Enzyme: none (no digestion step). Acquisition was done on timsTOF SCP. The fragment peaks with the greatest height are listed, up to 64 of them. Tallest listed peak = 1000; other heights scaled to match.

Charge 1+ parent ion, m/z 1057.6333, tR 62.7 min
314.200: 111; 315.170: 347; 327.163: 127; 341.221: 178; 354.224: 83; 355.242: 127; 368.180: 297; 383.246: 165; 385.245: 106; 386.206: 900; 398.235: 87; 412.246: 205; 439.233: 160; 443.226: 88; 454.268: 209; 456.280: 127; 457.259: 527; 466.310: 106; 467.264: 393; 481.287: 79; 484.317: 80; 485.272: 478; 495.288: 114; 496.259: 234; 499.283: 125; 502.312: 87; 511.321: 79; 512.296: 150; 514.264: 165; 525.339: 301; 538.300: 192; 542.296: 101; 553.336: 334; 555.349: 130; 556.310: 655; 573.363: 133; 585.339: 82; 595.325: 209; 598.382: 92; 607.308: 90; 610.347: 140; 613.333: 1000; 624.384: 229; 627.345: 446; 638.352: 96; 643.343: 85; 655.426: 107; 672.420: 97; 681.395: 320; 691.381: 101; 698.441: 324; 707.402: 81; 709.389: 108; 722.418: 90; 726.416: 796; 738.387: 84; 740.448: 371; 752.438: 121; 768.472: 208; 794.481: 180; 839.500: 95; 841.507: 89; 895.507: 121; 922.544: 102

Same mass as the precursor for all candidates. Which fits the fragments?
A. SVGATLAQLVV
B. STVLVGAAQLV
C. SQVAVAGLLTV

Choose C, SQVAVAGLLTV.

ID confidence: secure, 99%
Ion assignments: 315.170 (b3), 341.221 (int VAVA), 385.245 (int GLLT), 386.206 (b4), 398.235 (int QVAV), 467.264 (b5-H2O), 484.317 (y5-H2O), 485.272 (b5), 538.300 (b6-H2O), 555.349 (y6-H2O), 556.310 (b6), 573.363 (y6), 585.339 (a7), 595.325 (b7-H2O), 613.333 (b7), 709.389 (b8-NH3), 726.416 (b8), 839.500 (b9), 922.544 (b10-H2O)